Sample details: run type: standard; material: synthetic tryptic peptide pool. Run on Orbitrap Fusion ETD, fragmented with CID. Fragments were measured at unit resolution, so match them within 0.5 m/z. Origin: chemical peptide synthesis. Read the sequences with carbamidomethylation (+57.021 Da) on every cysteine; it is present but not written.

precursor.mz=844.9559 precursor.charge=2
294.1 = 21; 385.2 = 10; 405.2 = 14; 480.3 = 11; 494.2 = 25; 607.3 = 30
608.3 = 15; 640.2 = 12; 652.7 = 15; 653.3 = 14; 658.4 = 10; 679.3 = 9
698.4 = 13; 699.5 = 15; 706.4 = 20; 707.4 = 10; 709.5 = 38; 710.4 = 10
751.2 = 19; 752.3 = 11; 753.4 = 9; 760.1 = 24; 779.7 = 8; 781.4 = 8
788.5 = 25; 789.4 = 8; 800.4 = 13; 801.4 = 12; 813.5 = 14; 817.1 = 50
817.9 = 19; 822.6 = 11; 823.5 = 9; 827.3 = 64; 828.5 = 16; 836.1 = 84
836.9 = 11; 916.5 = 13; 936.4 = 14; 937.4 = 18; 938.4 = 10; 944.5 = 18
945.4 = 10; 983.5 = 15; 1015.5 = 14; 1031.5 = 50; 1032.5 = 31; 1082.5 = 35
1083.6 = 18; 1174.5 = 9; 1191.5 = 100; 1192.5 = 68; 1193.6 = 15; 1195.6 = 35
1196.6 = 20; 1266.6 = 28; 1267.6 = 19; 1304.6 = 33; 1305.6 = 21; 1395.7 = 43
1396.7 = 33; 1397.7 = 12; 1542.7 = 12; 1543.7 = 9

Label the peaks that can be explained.
294.1: y2+
385.2: b4+
405.2: y3-H2O+
480.3: b5-H2O+
494.2: y4+
607.3: y5+
608.3: y5+ isotope
640.2: b6-H2O+
652.7: y11++
658.4: b6+
698.4: b13++
706.4: y6+
707.4: y6+ isotope
709.5: y12++
760.1: y13++
788.5: y14++
836.1: precursor-H2O++
944.5: y8+
945.4: y8+ isotope
983.5: b9+
1031.5: y9+
1032.5: y9+ isotope
1082.5: b10+
1083.6: b10+ isotope
1174.5: y10-NH3+
1191.5: y10+
1192.5: y10+ isotope
1195.6: b11+
1196.6: b11+ isotope
1266.6: b12+
1267.6: b12+ isotope
1304.6: y11+
1305.6: y11+ isotope
1395.7: b13+
1396.7: b13+ isotope
1542.7: b14+
1543.7: b14+ isotope

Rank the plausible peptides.
1) IGTLLCSTHVLAEFK, 99%